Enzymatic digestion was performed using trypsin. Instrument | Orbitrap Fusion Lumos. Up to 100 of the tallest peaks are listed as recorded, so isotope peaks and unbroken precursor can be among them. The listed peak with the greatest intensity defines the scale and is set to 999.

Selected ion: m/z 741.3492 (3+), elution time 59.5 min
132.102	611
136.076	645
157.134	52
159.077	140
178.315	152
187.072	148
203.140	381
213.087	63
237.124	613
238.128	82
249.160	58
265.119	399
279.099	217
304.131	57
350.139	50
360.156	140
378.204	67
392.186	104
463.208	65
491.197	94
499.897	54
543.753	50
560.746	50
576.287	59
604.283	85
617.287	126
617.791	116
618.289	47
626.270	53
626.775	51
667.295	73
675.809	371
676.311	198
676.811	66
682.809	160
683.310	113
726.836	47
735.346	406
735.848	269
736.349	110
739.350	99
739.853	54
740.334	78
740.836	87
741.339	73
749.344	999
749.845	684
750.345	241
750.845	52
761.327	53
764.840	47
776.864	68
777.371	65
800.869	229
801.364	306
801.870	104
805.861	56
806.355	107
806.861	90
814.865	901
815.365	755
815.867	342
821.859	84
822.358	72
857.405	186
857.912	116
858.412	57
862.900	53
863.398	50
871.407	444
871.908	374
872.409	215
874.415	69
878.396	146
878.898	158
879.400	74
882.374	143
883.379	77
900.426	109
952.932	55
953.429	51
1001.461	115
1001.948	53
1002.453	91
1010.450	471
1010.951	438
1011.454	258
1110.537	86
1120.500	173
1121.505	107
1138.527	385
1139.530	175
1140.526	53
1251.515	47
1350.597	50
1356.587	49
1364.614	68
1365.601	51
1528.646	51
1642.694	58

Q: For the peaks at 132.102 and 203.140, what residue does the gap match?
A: Between the peaks lies a gap of 71.038, matching alanine (A), for which the residue mass is 71.037.

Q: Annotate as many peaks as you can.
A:
132.102 → y(1)
136.076 → imm. Y
159.077 → internal DA-CO
187.072 → internal DA
203.140 → y(2)
213.087 → internal PD
237.124 → a(2)
238.128 → a(2)+i
265.119 → b(2)
279.099 → internal YD
360.156 → internal PDF
378.204 → b(3)
392.186 → internal LYD
491.197 → internal PDFM
604.283 → internal PDFML
667.295 → b(12)-NH3^2
675.809 → b(12)^2
676.311 → b(12)^2+i
676.811 → b(12)^2+2i
735.346 → prec-H2O^3
749.344 → b(13)^2
749.845 → b(13)^2+i
750.345 → b(13)^2+2i
750.845 → b(13)^2+3i
801.364 → b(7)
805.861 → b(14)-H2O^2
806.355 → b(14)-NH3^2
806.861 → b(14)-NH3^2+i
814.865 → b(14)^2
815.365 → b(14)^2+i
815.867 → b(14)^2+2i
862.900 → b(15)-NH3^2
863.398 → b(15)-NH3^2+i
871.407 → b(15)^2
871.908 → b(15)^2+i
872.409 → b(15)^2+2i
900.426 → b(8)
952.932 → b(16)^2
953.429 → b(16)^2+i
1001.461 → b(9)
1001.948 → b(17)-NH3^2
1002.453 → b(17)-NH3^2+i
1010.450 → b(17)^2
1010.951 → b(17)^2+i
1011.454 → b(17)^2+2i
1110.537 → a(10)
1138.527 → b(10)
1139.530 → b(10)+i
1140.526 → b(10)+2i
1350.597 → b(12)

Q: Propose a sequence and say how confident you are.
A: TYLNGDHVTHPDFMLYDAL [99%]

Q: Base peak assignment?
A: Identity of m/z 749.344: b(13)^2 - the first 13 residues (TYLNGDHVTHPDF), charge 2+.

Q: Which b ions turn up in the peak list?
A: b2, b3, b7, b8, b9, b10, b12, b13, b14, b15, b16 and b17.

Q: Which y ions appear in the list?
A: y1 and y2.